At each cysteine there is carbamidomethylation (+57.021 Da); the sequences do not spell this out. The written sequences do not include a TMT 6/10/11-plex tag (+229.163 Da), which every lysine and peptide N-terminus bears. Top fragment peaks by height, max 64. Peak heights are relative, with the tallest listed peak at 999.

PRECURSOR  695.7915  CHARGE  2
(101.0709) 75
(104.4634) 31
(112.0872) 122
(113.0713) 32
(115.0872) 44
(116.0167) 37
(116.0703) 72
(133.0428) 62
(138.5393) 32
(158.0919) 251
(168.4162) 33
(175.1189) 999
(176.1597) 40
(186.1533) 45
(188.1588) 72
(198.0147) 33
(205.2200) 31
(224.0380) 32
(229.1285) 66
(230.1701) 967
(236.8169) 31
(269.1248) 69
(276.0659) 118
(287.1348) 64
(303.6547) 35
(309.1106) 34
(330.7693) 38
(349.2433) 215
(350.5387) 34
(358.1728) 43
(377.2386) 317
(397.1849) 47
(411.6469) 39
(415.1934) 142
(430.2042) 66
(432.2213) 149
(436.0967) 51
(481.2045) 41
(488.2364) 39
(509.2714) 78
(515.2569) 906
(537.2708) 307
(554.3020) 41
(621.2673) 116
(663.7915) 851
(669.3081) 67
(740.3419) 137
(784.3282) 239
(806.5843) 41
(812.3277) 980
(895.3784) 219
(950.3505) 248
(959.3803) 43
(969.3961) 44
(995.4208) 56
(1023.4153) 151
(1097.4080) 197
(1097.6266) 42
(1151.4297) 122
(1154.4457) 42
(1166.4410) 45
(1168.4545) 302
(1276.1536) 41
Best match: FCCDM(+15.99)QER - 0.98
Modified residues: oxidation on M5
Calculated mass: 1389.5678 Da
Precursor error: +0.4 ppm
Explained intensity: 71%
Bonds covered: 5 of 7
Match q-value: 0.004
From protein: Isochorismatase domain-containing protein 1 (ISOC1, Q96CN7)
Protein's organism: Homo sapiens
Observed mass: 1389.568 Da
Termini: one end was not made by the enzyme
Order taken from the database: C3-D4, Q6-E7
Ions assigned: 175.1189 y1; 812.3277 b4; 230.1701 intact tag; 515.2569 y4-CH4SO; 663.7915 prec-CH4SO^2; 377.2386 b1; 537.2708 b2; 158.0919 y1-NH3; 950.3505 y7-CH4SO; 784.3282 a4; 349.2433 a1; 432.2213 y3; 415.1934 y3-NH3; 112.0872 imm(R-NH3); 509.2714 a2; 101.0709 imm(Q); 669.3081 a3; 287.1348 y2-NH3; 133.0428 imm(C(cam)); 436.0967 internal CCD

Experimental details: The sample is from Homo sapiens. Sample details: material: lysate mix of HEK293, K-562, HepG2 cells and placenta; method: kinobeads pull-down, TMT labelled. For digestion, trypsin was used.